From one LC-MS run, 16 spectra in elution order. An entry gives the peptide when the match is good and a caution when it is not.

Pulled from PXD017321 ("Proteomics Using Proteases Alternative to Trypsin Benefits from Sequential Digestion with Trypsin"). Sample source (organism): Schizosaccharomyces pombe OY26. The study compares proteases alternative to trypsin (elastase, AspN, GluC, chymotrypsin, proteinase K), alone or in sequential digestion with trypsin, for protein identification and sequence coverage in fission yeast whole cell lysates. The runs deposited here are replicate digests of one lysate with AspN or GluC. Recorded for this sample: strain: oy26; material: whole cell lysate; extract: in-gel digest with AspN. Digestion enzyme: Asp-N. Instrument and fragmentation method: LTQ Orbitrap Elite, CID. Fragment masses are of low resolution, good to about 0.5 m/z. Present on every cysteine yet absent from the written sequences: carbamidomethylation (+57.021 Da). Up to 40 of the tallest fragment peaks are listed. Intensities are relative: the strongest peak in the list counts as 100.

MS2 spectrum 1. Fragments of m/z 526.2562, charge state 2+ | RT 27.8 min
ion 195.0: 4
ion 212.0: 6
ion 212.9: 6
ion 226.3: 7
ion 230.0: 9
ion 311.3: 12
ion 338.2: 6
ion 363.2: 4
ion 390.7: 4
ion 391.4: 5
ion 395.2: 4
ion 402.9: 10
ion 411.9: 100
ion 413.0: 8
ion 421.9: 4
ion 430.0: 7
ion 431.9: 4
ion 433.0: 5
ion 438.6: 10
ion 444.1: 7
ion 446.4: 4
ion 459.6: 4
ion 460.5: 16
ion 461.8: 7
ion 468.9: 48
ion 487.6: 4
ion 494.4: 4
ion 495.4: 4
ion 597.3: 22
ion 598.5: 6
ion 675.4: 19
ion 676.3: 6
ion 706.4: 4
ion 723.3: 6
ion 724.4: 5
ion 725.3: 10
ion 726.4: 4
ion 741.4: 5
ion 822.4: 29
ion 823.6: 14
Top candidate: DNPKSKAYE
Match confidence: 99%
Explained peaks: 311.3 is y2, 597.3 is y5, 725.3 is y6, 363.2 is y6²⁺, 822.4 is y7, 411.9 is y7²⁺, 468.9 is y8²⁺, 230.0 is b2, 741.4 is b7, 402.9 is y7-H2O²⁺, 212.0 is b2-H2O, 598.5 is y5 13C, 726.4 is y6 13C, 823.6 is y7 13C

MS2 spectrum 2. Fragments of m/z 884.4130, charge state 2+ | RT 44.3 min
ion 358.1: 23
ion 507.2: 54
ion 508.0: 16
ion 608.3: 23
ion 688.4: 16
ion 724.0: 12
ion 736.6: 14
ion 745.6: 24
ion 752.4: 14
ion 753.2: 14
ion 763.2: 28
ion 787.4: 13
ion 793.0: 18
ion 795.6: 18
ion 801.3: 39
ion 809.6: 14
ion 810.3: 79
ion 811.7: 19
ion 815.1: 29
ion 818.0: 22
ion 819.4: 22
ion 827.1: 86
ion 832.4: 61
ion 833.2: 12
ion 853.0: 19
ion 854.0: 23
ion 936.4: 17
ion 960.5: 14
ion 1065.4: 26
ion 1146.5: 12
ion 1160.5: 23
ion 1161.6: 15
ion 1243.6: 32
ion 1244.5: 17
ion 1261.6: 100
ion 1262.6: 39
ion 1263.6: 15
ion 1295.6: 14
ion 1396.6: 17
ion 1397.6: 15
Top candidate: DKKTTEEKEATPMEM
Match confidence: 99%
Explained peaks: 507.2 is y4, 608.3 is y5, 936.4 is y8, 1065.4 is y9, 1295.6 is y11, 1396.6 is y12, 763.2 is y13²⁺, 827.1 is y14²⁺, 832.4 is b7, 960.5 is b8, 1160.5 is b10, 1261.6 is b11, 810.3 is b14²⁺, 818.0 is y14-H2O²⁺, 1243.6 is b11-H2O, 508.0 is y4 13C, 1161.6 is b10 13C, 1262.6 is b11 13C, 1397.6 is y12 13C

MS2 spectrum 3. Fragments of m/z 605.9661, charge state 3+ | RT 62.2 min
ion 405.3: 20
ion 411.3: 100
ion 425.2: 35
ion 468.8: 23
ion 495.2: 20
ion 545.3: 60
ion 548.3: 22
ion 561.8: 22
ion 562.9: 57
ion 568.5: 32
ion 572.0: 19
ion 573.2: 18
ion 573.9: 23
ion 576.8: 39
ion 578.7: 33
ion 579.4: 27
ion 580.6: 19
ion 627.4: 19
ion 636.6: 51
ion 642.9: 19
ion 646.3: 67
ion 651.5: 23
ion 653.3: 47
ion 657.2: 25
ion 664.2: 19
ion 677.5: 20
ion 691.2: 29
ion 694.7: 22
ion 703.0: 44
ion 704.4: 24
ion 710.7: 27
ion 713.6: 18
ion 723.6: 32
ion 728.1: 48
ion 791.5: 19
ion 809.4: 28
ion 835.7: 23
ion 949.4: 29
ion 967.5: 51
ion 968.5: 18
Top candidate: DVKYM[+15.9949]PVSAYTGQNVK
Match confidence: 90%
Explained peaks: 545.3 is y5, 646.3 is y6, 809.4 is y7, 405.3 is y7²⁺, 967.5 is y9, 653.3 is b5, 425.2 is b7²⁺, 468.8 is b8²⁺, 636.6 is b11²⁺, 835.7 is b15²⁺, 949.4 is y9-H2O, 576.8 is b10-H2O²⁺, 627.4 is b11-H2O²⁺, 968.5 is y9 13C

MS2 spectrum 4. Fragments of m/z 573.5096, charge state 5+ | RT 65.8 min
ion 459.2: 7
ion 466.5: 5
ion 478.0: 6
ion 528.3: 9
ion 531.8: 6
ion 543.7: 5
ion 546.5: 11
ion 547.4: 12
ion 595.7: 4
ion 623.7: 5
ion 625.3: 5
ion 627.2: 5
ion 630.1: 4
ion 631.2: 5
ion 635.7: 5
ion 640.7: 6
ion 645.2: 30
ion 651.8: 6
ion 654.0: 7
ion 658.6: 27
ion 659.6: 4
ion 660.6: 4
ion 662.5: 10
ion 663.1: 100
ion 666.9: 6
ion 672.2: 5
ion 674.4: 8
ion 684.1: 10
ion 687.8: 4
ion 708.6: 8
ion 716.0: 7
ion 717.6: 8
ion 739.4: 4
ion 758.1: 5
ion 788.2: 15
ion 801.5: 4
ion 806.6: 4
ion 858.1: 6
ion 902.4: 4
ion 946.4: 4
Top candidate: DTASKFGHGRFQTPAEAKQFLGTLKK
Match confidence: 90%
Explained peaks: 546.5 is y5, 806.6 is y7, 716.0 is y13²⁺, 674.4 is y18³⁺, 717.6 is b13²⁺, 801.5 is b15²⁺, 528.3 is y5-H2O

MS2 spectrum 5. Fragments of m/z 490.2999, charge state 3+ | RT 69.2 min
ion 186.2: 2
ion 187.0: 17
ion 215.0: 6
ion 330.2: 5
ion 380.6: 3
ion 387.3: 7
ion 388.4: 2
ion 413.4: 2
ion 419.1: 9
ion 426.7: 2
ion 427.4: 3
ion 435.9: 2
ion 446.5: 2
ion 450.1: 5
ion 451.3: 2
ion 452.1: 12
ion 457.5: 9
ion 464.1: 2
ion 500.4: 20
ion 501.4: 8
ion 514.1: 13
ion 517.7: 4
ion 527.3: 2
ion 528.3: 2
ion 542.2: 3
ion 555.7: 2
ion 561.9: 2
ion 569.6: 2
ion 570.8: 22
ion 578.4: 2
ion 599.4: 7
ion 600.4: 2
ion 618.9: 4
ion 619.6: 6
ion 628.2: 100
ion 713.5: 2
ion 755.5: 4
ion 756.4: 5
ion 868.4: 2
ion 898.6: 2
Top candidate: DVDLKGKNVLIRV
Match confidence: 99%
Explained peaks: 387.3 is y3, 500.4 is y4, 599.4 is y5, 713.5 is y6, 898.6 is y8, 450.1 is y8²⁺, 514.1 is y9²⁺, 570.8 is y10²⁺, 628.2 is y11²⁺, 419.1 is y11³⁺, 452.1 is y12³⁺, 215.0 is b2, 330.2 is b3, 756.4 is b7, 435.9 is b8²⁺, 618.9 is y11-H2O²⁺, 187.0 is a2, 388.4 is y3 13C, 501.4 is y4 13C, 600.4 is y5 13C

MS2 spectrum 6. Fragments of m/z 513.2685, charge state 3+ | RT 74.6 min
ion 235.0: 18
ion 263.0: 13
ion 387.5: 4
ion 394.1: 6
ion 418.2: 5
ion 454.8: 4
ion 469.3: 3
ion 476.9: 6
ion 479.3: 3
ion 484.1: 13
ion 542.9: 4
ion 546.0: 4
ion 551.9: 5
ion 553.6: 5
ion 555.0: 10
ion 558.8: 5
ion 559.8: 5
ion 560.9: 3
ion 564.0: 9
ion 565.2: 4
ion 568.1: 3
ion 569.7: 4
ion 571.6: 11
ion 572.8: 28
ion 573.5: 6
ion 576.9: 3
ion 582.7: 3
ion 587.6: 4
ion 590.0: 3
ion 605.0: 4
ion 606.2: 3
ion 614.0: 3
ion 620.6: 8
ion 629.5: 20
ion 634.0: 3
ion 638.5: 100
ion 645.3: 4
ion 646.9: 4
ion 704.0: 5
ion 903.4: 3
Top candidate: DFMIKPEATSASKI
Match confidence: 90%
Explained peaks: 418.2 is y4, 606.2 is y6, 903.4 is y9, 572.8 is y11²⁺, 638.5 is y12²⁺, 263.0 is b2, 394.1 is b3, 564.0 is y11-H2O²⁺, 629.5 is y12-H2O²⁺, 235.0 is a2

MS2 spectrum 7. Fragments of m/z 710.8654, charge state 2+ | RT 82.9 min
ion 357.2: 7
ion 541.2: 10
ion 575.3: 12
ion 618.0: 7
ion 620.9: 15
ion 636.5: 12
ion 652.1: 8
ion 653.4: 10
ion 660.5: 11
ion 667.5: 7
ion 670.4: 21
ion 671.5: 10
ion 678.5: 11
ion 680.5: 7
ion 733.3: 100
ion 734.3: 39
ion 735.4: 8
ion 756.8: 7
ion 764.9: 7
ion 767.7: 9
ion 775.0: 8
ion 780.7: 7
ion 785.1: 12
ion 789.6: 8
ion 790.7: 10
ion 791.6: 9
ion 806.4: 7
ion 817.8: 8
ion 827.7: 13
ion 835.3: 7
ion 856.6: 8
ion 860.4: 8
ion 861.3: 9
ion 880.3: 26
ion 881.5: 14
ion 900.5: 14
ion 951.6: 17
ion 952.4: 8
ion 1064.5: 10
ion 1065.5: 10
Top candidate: DKIIAFPPGHYY
Match confidence: 99%
Explained peaks: 636.5 is y5, 733.3 is y6, 880.3 is y7, 951.6 is y8, 1064.5 is y9, 653.4 is y11²⁺, 357.2 is b3, 541.2 is b5, 670.4 is b6-H2O, 671.5 is b6-H2O 13C, 734.3 is y6 13C, 881.5 is y7 13C, 952.4 is y8 13C

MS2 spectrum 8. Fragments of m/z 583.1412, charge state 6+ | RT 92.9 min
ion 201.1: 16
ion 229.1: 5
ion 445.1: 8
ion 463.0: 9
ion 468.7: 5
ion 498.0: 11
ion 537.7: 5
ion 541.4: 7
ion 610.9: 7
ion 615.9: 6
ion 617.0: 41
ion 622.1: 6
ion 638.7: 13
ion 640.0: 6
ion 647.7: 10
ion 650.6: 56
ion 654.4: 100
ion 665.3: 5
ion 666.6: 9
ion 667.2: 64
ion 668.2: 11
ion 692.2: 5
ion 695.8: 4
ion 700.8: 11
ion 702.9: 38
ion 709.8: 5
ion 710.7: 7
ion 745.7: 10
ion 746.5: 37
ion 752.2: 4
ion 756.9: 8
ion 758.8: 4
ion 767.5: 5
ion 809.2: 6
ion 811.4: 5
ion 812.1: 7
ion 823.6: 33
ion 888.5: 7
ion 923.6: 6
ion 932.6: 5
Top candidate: DIDEDVIKVSKQYLPEMSAGFNHPKVKVHIG
Match confidence: 90%
Explained peaks: 638.7 is y11²⁺, 667.2 is y12²⁺, 811.4 is y15²⁺, 617.0 is y17³⁺, 654.4 is y18³⁺, 229.1 is b2, 622.1 is b11²⁺, 767.5 is b13²⁺, 201.1 is a2, 702.9 is y13²⁺ or y19-H2O³⁺

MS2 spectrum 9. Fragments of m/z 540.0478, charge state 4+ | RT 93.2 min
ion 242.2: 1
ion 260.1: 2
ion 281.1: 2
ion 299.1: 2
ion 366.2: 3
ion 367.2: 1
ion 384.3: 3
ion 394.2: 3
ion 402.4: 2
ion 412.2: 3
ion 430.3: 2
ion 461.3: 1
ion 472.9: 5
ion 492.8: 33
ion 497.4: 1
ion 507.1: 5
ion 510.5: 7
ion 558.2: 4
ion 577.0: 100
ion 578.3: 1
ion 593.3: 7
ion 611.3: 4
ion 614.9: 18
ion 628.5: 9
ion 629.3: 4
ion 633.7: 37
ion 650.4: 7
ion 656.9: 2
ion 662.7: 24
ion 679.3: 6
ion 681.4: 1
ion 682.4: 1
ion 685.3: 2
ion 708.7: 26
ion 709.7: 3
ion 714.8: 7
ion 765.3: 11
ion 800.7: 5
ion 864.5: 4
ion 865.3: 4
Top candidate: DGSGIGAALCALQAVKEKKGLA
Match confidence: 90%
Explained peaks: 628.5 is y12²⁺, 708.7 is y13²⁺, 765.3 is y14²⁺, 510.5 is y14³⁺, 800.7 is y15²⁺, 864.5 is y17²⁺, 577.0 is y17³⁺, 662.7 is y20³⁺, 558.2 is b7, 412.2 is b5-H2O, 611.3 is b8-H2O, 633.7 is y19³⁺ or b19³⁺

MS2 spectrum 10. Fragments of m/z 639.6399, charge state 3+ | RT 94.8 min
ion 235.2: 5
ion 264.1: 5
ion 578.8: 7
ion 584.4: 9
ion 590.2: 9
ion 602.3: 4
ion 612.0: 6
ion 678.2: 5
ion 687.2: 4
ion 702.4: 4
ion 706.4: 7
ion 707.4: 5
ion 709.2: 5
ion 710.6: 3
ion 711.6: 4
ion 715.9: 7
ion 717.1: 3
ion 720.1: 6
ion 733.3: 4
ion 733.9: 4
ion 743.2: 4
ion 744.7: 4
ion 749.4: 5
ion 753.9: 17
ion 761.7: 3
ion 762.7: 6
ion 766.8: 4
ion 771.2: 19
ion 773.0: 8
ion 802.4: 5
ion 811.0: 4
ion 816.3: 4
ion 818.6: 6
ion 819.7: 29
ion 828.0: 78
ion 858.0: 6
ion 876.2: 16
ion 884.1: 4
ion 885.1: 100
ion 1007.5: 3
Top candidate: DFSETLSRAKFEEINM
Match confidence: 90%
Explained peaks: 264.1 is y2, 720.1 is y12²⁺, 828.0 is y14²⁺, 1007.5 is b9, 706.4 is b12²⁺, 771.2 is b13²⁺, 590.2 is b15³⁺, 235.2 is a2, 584.4 is b15-NH3³⁺ or b15-H2O³⁺

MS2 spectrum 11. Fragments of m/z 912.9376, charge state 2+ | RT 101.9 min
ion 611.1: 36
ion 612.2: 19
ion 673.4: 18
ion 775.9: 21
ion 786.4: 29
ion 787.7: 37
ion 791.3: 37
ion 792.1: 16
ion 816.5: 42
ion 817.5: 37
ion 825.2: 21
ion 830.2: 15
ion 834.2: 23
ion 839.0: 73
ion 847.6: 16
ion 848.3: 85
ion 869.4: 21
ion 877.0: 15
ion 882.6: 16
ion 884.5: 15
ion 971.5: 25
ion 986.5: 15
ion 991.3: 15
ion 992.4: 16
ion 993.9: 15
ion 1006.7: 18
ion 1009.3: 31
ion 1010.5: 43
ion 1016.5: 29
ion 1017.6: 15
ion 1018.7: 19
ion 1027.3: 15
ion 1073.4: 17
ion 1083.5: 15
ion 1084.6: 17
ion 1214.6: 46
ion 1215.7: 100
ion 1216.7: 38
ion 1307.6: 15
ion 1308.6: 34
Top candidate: DCYGDPTVTGKIGTDIL
Match confidence: 90%
Explained peaks: 816.5 is y8, 1016.5 is y10, 1214.6 is y12, 611.1 is b5, 1009.3 is b9, 1307.6 is b12, 847.6 is b16²⁺, 791.3 is b7-H2O, 991.3 is b9-H2O, 792.1 is b7-H2O 13C, 1017.6 is y10 13C

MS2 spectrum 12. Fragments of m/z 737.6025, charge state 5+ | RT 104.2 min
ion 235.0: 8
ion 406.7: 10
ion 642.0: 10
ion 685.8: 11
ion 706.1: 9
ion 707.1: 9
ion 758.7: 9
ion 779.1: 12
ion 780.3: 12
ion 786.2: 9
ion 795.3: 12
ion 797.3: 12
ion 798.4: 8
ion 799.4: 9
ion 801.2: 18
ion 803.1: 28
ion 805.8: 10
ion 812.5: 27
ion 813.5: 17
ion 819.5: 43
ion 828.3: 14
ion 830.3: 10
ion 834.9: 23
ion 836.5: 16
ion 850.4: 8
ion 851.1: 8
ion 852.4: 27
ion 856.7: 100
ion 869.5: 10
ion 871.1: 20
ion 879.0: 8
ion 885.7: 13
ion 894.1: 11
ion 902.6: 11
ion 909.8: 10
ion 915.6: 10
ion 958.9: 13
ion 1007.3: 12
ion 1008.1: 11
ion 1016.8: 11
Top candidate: DFSETLSRAKFEEINMDLFKKTLKPVEQVLK
Match confidence: 90%
Explained peaks: 812.5 is y7, 406.7 is y7²⁺, 958.9 is y16²⁺, 235.0 is a2, 642.0 is b11²⁺ or y11²⁺, 758.7 is y19³⁺ or b19³⁺, 813.5 is y7 13C

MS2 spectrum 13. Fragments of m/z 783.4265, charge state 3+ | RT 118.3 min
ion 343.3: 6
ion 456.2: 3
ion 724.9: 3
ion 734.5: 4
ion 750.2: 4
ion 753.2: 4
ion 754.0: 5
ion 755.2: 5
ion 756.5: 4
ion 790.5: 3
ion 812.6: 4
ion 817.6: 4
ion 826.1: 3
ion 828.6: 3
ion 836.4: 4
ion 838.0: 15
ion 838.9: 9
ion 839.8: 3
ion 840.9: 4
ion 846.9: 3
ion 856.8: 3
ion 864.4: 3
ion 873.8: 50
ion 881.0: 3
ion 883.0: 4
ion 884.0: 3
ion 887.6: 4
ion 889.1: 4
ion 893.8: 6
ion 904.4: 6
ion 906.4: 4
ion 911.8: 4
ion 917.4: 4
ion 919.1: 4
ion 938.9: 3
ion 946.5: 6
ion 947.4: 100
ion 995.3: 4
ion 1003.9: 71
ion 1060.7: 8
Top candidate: DNILFAINNLSQLNFNEKLK
Match confidence: 60%
Explained peaks: 838.0 is y14²⁺, 873.8 is y15²⁺, 947.4 is y16²⁺, 1003.9 is y17²⁺, 343.3 is b3, 456.2 is b4

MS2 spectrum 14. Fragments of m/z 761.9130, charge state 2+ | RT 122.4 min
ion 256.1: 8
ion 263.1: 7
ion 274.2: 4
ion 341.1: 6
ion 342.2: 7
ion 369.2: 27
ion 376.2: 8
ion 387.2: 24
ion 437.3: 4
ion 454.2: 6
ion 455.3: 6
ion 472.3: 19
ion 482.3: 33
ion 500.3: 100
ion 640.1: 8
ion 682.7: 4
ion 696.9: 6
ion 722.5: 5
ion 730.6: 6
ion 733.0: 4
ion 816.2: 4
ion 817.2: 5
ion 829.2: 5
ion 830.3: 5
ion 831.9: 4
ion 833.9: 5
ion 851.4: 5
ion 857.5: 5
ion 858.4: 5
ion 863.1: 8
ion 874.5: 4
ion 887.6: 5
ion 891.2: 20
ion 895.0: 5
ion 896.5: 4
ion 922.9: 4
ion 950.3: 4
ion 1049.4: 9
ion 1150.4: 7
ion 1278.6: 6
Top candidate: DGIYQEMIVTKLL
Match confidence: 90%
Explained peaks: 950.3 is b8, 1049.4 is b9, 1150.4 is b10, 1278.6 is b11, 640.1 is b11²⁺

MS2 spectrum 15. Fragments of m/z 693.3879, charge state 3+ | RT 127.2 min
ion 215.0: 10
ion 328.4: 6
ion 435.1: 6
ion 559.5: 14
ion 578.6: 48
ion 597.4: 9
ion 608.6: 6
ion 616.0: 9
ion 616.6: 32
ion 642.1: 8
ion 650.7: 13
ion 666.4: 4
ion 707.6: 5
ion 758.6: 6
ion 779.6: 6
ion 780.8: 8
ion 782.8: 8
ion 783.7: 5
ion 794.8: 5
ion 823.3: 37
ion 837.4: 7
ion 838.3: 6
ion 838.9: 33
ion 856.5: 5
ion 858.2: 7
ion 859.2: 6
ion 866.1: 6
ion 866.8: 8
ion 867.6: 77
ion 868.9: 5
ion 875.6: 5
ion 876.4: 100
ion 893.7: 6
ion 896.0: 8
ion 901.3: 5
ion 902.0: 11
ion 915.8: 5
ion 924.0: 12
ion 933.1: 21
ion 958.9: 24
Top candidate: DVLPQLLPVLKQGLESANSG
Match confidence: 99%
Explained peaks: 435.1 is y5, 650.7 is y13²⁺, 215.0 is b2, 328.4 is b3, 666.4 is b6, 779.6 is b7, 866.1 is b16²⁺, 902.0 is b17²⁺, 958.9 is b18²⁺, 876.4 is b8 or y17²⁺, 924.0 is y18-NH3²⁺ or y18-H2O²⁺

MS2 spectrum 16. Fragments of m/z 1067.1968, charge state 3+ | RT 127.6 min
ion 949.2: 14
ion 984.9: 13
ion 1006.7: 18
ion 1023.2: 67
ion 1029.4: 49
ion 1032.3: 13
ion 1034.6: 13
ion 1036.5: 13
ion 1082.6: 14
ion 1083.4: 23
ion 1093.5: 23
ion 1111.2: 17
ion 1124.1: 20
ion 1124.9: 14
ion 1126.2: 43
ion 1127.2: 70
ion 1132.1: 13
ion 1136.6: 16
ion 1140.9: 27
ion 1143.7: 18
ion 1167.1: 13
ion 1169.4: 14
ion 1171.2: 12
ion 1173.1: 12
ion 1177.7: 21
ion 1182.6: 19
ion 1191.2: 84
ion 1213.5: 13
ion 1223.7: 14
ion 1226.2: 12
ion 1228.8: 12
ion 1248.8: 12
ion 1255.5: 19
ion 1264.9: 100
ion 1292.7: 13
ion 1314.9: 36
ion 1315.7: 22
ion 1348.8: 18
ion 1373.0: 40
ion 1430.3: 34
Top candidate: DPEDDTFESPITAEYLKFLNKITREEV
Match confidence: 60%
Explained peaks: 1248.8 is y10, 1082.6 is y18²⁺, 1126.2 is y19²⁺, 1314.9 is y22²⁺, 949.2 is b8, 1036.5 is b9